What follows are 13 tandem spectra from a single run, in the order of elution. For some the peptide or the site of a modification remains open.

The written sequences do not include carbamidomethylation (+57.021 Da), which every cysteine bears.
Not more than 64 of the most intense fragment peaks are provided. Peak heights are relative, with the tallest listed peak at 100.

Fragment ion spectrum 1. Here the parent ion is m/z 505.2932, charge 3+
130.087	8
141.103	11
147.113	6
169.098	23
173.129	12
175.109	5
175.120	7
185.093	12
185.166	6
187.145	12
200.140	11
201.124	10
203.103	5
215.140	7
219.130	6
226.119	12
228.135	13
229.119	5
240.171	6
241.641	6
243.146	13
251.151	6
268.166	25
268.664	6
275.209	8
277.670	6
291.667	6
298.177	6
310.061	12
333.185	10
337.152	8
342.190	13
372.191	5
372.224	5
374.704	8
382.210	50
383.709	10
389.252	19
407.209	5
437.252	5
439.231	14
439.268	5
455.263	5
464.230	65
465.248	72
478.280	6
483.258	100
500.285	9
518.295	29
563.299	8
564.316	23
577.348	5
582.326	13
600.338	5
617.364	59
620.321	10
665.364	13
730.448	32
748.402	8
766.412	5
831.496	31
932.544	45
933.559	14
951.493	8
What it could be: {"ENPLKTSLELITR": "75%", "ENPLKTSLLEITR": "10%"}
The order of two neighbouring residues is in doubt.
Ions assigned (first sequence): 175.120 y1, 291.667 b5^2, 333.185 b6-18^2, 342.190 b6^2, 372.224 y3-17, 389.252 y3, 564.316 b5-18, 582.326 b5, 665.364 b6-18, 831.496 y7, 932.544 y8

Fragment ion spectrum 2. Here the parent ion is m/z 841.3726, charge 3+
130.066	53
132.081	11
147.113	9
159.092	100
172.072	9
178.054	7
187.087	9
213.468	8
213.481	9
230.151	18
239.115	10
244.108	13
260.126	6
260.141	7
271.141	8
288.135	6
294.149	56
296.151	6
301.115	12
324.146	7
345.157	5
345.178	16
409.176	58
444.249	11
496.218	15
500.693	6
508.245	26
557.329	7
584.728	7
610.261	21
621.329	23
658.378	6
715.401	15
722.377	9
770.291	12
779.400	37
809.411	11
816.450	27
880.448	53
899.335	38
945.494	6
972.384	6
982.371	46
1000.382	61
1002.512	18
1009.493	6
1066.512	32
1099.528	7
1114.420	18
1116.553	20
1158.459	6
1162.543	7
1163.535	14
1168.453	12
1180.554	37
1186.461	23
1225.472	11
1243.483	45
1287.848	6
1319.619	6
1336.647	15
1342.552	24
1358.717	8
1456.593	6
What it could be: {"HTQENCETWGVNGETGTLVDM[Oxidation]K": "99%"}
Matched intensity: 87%
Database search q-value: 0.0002
Protein's organism: Homo sapiens
Ions assigned: 147.113 y1, 159.092 imm W, 172.072 int NG, 230.151 y2-64, 239.115 b2, 244.108 int WG, 260.126 int TGT, 260.141 int TW-28, 271.141 int GVN, 288.135 int TW, 294.149 y2, 301.115 int NGE, 345.157 int TWG, 345.178 y3-64, 409.176 y3, 444.249 y4-64, 496.218 b4, 500.693 b8^2, 508.245 y4, 557.329 y5-64, 584.728 b9-18^2, 610.261 b5, 621.329 y5, 658.378 y6-64, 715.401 y7-64, 722.377 y6, 770.291 b6, 779.400 y7, 816.450 y8-64, 880.448 y8, 899.335 b7, 945.494 y9-64, 972.384 a8, 982.371 b8-18, 1000.382 b8, 1002.512 y10-64, 1009.493 y9, 1066.512 y10, 1116.553 y11-64, 1158.459 a9, 1162.543 y11-18, 1163.535 y11-17, 1168.453 b9-18, 1180.554 y11, 1186.461 b9, 1225.472 b10-18, 1243.483 b10, 1319.619 y13-17, 1336.647 y13, 1342.552 b11, 1456.593 b12

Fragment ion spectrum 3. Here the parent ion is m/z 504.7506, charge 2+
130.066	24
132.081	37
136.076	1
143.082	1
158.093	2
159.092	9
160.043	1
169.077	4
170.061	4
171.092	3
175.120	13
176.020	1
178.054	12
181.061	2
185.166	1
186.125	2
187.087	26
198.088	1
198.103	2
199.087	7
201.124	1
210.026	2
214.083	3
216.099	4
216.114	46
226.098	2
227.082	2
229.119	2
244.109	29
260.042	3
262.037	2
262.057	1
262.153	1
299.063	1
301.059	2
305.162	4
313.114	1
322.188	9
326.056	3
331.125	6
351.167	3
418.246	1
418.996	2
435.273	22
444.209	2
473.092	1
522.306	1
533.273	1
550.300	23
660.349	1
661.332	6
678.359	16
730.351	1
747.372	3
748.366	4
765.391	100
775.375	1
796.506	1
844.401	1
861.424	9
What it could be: {"GWSQDLFR": "99%"}
Matched intensity: 63%
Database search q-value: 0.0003
Protein's organism: Homo sapiens
Ions assigned: 158.093 y1-17, 159.092 imm W, 175.120 y1, 198.088 int SQ-18, 201.124 int DL-28, 216.099 int SQ, 216.114 a2, 226.098 b2-18, 229.119 int DL, 244.109 b2, 305.162 y2-17, 313.114 int SQD-18, 322.188 y2, 331.125 int SQD, 418.246 y3-17, 435.273 y3, 444.209 int SQDL, 533.273 y4-17, 550.300 y4, 660.349 y5-18, 661.332 y5-17, 678.359 y5, 748.366 y6-17, 765.391 y6

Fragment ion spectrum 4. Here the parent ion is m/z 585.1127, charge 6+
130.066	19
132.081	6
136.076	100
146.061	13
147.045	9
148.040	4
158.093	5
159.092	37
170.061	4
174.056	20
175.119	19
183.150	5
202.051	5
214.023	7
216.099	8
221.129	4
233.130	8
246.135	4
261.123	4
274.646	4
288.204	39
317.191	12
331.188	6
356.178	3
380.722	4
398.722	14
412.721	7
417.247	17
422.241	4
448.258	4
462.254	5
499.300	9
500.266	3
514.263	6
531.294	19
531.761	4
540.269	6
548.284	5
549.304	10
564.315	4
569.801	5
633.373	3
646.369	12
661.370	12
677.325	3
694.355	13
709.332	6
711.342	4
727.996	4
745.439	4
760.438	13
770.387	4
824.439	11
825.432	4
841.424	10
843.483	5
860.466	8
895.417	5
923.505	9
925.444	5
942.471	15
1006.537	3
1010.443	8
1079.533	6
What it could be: not identified

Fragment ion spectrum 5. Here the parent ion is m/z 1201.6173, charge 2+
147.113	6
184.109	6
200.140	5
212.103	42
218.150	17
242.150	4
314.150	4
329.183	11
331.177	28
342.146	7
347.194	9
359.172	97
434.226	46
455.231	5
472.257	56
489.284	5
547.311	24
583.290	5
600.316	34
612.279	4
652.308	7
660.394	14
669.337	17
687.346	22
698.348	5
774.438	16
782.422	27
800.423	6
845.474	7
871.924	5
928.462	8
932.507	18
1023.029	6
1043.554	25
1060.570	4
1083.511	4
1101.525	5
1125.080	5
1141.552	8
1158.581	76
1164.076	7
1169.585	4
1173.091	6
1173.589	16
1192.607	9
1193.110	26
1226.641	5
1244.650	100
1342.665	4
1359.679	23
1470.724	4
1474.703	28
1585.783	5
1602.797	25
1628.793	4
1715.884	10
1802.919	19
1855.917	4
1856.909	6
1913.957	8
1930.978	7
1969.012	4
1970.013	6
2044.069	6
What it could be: {"[Gln->pyro-Glu]-QLTPLPPSAPTSADDNIKTPAER": "60%", "something else": "40%"}
Ions assigned: 455.231 y4-17, 472.257 y4, 800.423 b8-17, 1043.554 y9, 1141.552 y10-17, 1158.581 y10, 1192.607 parent-18^2, 1193.110 parent-17^2, 1226.641 b13-18, 1244.650 b13, 1342.665 b14-17, 1359.679 b14, 1474.703 b15, 1585.783 y15, 1913.957 b19-17, 1930.978 b19

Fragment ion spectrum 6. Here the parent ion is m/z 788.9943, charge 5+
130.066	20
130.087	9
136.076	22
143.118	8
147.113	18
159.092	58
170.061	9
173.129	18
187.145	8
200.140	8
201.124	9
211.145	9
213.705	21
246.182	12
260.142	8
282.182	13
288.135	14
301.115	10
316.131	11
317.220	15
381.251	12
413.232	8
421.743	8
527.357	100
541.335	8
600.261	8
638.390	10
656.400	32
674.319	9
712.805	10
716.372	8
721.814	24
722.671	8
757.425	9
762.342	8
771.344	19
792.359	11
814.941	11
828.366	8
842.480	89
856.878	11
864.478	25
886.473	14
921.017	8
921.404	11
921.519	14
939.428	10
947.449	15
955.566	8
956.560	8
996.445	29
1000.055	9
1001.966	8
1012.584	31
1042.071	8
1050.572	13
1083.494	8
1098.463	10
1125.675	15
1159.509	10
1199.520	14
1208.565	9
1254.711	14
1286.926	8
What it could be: {"AKHTQENCETWGVNGETGTLVDMKELGIWEPLAVK": "99%"}
Matched intensity: 75%
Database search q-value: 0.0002
Protein's organism: Homo sapiens
Ions assigned: 130.087 y1-17, 147.113 y1, 159.092 imm W, 200.140 b2, 211.145 int PL, 246.182 y2, 260.142 int MK, 282.182 int PLA, 288.135 int TW, 301.115 int NGE, 316.131 int WE, 317.220 y3, 381.251 int PLAV, 413.232 y7-17^2, 421.743 y7^2, 527.357 y5, 600.261 b10^2, 638.390 y6-18, 656.400 y6, 712.805 b12-18^2, 721.814 b12^2, 757.425 y13^2, 762.342 b13-18^2, 771.344 b13^2, 792.359 b7-17, 814.941 y14^2, 828.366 b14^2, 842.480 y7, 856.878 b15^2, 864.478 y15^2, 921.017 y16^2, 921.404 b16^2, 921.519 y16^2 M+1, 939.428 b25^3, 955.566 y8, 1000.055 y18^2, 1012.584 y9, 1042.071 y19-17^2, 1050.572 y19^2, 1098.463 b9, 1125.675 y10, 1199.520 b10, 1254.711 y11

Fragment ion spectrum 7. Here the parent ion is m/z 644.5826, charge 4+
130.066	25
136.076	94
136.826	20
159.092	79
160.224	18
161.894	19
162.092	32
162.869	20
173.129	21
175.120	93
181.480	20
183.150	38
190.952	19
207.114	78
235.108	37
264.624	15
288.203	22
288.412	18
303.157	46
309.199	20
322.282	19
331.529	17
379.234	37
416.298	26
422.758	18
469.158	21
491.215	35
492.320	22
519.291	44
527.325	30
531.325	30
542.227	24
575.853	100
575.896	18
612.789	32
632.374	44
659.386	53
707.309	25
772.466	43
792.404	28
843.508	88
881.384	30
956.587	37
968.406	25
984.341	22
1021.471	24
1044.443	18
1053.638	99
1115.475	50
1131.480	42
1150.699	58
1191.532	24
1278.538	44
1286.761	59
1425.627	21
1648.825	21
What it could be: {"FSEAEHWLDYFPPLAIQDLKR": "99%"}
Matched intensity: 54%
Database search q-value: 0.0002
Protein's organism: Homo sapiens
Ions assigned: 136.076 imm Y, 159.092 imm W, 175.120 y1, 207.114 a2, 235.108 b2, 379.234 int PPLA, 416.298 y3, 492.320 int PPLAI, 527.325 y9^2, 531.325 y4, 575.853 y10^2, 659.386 y5, 772.466 y6, 843.508 y7, 956.587 y8, 1053.638 y9, 1115.475 b9, 1150.699 y10, 1278.538 b10, 1425.627 b11

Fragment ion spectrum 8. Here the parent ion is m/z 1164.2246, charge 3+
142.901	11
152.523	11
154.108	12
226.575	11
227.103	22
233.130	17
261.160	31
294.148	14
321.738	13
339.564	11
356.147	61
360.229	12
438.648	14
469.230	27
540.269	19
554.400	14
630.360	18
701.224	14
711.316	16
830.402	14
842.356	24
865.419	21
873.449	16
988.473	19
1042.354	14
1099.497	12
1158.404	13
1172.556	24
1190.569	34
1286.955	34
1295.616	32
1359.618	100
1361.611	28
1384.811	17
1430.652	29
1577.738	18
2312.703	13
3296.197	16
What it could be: {"IFVGNVDGADTTPEELAALFAPYGTVMSCAVM[Oxidation]K": "90%"}
Matched intensity: 61%
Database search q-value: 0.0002
Protein's organism: Homo sapiens
Ions assigned: 227.103 int PE, 261.160 b2, 294.148 y2, 356.147 int PEE, 360.229 b3, 469.230 int PEEL, 540.269 int PEELA, 630.360 b6, 711.316 y6, 842.356 y7, 873.449 b9, 988.473 b10, 1099.497 y10, 1172.556 b12-18, 1190.569 b12, 1295.616 y12-64, 1359.618 y12, 1430.652 y13

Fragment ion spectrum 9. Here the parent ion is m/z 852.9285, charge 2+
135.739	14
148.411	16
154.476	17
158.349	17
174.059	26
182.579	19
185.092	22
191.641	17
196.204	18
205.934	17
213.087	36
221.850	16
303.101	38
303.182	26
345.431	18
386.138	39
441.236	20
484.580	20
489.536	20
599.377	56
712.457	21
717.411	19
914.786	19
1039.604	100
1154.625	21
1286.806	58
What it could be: {"[Acetyl]-METFDPTELPELLK": "90%"}
Matched intensity: 53%
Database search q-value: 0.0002
Protein's organism: Homo sapiens
Ions assigned: 174.059 b1, 185.092 int DP-28, 213.087 int DP, 303.101 b2, 386.138 b3-18, 441.236 int PTEL, 599.377 y5, 712.457 y6, 1039.604 y9, 1154.625 y10

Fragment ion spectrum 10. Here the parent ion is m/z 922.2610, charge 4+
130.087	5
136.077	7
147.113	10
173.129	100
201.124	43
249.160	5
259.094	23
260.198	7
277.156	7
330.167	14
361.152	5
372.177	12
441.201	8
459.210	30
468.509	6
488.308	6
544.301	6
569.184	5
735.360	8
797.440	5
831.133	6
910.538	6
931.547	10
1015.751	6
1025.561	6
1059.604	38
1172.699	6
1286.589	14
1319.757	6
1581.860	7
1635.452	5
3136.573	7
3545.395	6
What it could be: {"SLEEIYLFSLPIKESEIIDFFLGASLKDEVLK": "90%"}
Matched intensity: 82%
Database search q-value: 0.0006
Protein's organism: Homo sapiens
Ions assigned: 130.087 y1-17, 136.077 imm Y, 147.113 y1, 173.129 a2, 201.124 b2, 249.160 int IY-28, 259.094 int EE, 260.198 y2, 277.156 int IY, 330.167 b3, 372.177 int LEE, 441.201 b4-18, 459.210 b4, 488.308 y4, 735.360 b6, 831.133 y22^3, 931.547 y8, 1059.604 y10, 1172.699 y11, 1319.757 y12, 1581.860 y14

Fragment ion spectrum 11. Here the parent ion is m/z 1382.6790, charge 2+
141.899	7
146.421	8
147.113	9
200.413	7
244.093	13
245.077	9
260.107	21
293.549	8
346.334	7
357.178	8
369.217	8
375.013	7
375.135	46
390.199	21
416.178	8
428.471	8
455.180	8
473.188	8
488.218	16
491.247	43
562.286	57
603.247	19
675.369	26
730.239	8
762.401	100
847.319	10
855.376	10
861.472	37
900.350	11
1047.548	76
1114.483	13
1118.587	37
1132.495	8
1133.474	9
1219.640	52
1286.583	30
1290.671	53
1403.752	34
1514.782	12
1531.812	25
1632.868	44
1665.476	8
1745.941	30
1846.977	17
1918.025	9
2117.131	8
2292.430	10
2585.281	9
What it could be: {"MQDLDEDATLTQLATAWVSLATGGEK": "99%"}
Matched intensity: 84%
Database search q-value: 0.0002
Protein's organism: Homo sapiens
Ions assigned: 147.113 y1, 244.093 int QD, 245.077 int DE, 260.107 b2, 357.178 int QDL, 375.135 b3, 390.199 y4, 473.188 int DLDE, 488.218 b4, 491.247 y5, 562.286 y6, 603.247 b5, 675.369 y7, 762.401 y8, 847.319 b7, 861.472 y9, 900.350 b8-18, 1047.548 y10, 1114.483 b10-18, 1118.587 y11, 1132.495 b10, 1219.640 y12, 1290.671 y13, 1403.752 y14, 1514.782 y15-17, 1531.812 y15, 1632.868 y16, 1745.941 y17, 1846.977 y18, 1918.025 y19

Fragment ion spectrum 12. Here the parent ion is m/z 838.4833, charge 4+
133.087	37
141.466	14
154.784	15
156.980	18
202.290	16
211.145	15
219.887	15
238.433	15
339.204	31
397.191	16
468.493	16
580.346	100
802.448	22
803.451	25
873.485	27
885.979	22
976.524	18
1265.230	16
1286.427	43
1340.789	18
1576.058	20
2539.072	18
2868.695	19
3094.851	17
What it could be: unidentified

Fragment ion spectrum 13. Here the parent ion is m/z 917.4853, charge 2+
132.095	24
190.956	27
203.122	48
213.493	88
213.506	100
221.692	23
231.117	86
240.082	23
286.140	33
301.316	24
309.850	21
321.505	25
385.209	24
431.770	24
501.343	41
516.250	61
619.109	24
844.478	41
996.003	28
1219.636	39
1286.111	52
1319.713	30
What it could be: {"MVVDAVMMLDDLLQLK": "90%"}
Matched intensity: 42%
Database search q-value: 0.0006
Protein's organism: Homo sapiens
Ions assigned: 203.122 a2, 231.117 b2, 286.140 int VDA, 385.209 int VVDA, 501.343 y4, 516.250 b5, 844.478 y7, 1219.636 y10

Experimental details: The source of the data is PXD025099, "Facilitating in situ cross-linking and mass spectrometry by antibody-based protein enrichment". The specimen is from Homo sapiens. Enzymatic digestion was performed using trypsin. The instrument was Q Exactive HF, and the fragmentation method was HCD.